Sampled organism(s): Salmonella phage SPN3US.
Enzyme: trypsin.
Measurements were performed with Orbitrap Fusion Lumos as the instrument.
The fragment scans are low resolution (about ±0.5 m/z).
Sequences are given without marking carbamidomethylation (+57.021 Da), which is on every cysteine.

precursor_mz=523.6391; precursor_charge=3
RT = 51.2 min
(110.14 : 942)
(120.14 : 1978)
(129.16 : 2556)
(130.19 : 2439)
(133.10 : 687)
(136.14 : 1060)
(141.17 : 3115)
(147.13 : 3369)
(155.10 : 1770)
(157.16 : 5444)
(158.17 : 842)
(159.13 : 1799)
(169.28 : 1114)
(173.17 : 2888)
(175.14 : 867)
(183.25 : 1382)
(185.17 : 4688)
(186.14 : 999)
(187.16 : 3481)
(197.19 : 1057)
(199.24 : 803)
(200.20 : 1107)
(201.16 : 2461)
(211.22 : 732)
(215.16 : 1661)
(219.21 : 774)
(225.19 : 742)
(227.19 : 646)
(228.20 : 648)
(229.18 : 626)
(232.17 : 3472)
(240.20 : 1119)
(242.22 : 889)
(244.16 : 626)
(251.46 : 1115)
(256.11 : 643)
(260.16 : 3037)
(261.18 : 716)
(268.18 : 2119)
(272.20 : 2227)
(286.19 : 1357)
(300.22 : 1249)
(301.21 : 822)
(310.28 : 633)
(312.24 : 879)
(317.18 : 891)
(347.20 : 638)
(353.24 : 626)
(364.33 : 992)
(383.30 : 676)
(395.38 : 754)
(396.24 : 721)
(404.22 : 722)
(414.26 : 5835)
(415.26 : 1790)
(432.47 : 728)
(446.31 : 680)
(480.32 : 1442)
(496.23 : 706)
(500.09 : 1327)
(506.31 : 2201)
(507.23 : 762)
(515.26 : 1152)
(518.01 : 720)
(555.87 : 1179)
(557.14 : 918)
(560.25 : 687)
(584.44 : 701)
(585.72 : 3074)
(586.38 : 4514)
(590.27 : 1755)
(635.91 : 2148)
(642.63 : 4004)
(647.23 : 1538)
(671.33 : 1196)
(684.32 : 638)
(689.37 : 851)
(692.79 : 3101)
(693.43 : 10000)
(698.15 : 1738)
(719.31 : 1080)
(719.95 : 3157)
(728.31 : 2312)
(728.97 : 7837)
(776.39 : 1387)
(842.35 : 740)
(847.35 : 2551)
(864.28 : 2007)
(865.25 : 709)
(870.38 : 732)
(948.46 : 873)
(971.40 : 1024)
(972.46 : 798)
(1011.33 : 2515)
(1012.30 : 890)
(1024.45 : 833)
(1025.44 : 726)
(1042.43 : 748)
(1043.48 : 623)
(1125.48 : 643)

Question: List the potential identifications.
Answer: IATLGDRVEVTPGLK
Certainty: almost certain, 99%

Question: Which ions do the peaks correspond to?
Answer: 147.13 (y1+), 260.16 (y2+), 317.18 (y3+), 159.13 (y3++), 414.26 (y4+), 515.26 (y5+), 842.35 (y8+), 500.09 (y9++), 585.72 (y11++), 642.63 (y12++), 692.79 (y13++), 728.31 (y14++), 185.17 (b2+), 286.19 (b3+), 364.33 (b7++), 129.16 (y1-H2O+), 242.22 (y2-H2O+), 300.22 (y3-NH3+), 268.18 (b3-H2O+), 157.16 (a2+), 415.26 (y4+ M+1)

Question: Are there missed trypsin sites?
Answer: Total missed: 1 (after R7).

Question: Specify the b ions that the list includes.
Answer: b2, b3 and b7.

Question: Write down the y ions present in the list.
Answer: y1, y2, y3, y4, y5, y8, y9, y11, y12, y13 and y14.